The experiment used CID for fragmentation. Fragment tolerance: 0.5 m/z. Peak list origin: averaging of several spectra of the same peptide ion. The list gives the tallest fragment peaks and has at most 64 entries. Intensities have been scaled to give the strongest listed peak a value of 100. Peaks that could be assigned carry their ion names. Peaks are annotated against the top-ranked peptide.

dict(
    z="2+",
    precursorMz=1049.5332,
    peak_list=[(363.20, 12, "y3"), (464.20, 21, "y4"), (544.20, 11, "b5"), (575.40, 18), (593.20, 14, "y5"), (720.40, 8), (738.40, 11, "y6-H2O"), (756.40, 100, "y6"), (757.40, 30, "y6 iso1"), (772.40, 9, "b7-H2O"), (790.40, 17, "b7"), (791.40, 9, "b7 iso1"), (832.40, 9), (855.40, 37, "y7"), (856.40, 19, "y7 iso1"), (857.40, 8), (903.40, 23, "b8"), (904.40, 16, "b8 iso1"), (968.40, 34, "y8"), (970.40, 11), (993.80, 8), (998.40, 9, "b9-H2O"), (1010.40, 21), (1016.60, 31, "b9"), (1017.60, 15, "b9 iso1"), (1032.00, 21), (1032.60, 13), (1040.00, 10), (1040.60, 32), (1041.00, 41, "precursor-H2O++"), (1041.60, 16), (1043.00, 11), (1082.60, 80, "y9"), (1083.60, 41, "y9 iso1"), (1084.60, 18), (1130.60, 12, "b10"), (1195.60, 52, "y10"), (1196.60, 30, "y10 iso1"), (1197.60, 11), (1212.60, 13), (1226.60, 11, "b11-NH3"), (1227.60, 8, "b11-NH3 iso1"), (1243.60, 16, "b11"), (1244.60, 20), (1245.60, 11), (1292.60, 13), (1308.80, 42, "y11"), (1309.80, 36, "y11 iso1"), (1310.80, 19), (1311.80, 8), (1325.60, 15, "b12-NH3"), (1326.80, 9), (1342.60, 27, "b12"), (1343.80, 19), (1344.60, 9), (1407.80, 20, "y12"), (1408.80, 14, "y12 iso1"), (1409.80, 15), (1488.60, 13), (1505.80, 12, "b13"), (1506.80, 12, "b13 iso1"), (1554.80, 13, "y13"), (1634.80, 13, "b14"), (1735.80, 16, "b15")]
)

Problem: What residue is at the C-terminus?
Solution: K (lysine).

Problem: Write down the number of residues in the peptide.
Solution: Peptide length = 18 residues.

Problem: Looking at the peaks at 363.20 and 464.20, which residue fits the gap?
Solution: With a residue mass of 101.05, threonine (T) matches the gap of 101.00.

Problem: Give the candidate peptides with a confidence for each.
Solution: LADEDFVILNLVYETTDK
Confidence in the match: very strong, 99%
Alternative assignments: nothing close

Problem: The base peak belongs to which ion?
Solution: The ion y6 accounts for m/z 756.40: the last 6 residues (YETTDK), charge 1+.

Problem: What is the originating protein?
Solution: Anterior gradient protein 2 homolog (agr2, Q5RZ65), residues 95 to 112.

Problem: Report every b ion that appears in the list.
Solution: b5, b7, b8, b9, b10, b11, b12, b13, b14 and b15.

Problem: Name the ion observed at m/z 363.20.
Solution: m/z 363.20, ion y3, the last 3 residues (TDK), charge 1+.